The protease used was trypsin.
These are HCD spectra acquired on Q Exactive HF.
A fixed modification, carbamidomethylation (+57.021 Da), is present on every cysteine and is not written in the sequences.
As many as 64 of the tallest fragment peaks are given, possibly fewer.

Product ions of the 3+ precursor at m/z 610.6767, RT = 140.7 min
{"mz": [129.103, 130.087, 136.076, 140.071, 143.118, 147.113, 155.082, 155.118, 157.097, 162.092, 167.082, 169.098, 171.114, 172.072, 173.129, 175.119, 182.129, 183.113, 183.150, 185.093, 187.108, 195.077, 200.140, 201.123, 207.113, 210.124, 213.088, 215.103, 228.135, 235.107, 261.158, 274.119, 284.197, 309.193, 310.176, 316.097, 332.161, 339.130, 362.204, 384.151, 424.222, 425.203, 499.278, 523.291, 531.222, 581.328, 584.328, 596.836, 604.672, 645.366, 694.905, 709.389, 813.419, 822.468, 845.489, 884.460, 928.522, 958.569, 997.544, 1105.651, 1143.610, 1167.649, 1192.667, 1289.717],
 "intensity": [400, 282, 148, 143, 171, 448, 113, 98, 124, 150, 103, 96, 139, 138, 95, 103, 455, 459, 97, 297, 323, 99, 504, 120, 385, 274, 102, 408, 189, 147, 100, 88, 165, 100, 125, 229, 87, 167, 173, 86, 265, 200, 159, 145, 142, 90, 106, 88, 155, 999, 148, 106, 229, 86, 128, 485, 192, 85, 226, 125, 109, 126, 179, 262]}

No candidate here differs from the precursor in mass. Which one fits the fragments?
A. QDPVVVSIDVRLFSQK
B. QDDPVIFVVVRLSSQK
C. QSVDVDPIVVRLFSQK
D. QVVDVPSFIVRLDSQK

Best fit: D

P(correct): 0.99
Identified fragments: 129.103 y1-H2O; 130.087 y1-NH3; 147.113 y1; 200.140 a2; 210.124 b2-H2O; 228.135 b2; 309.193 b3-H2O; 310.176 b3-NH3; 332.161 internal PSF; 362.204 y3; 424.222 b4-H2O; 425.203 b4-NH3; 523.291 b5-H2O; 596.836 y10^2; 604.672 prec-H2O^3; 645.366 y11^2; 694.905 y12^2; 845.489 y7; 958.569 y8; 1105.651 y9; 1192.667 y10; 1289.717 y11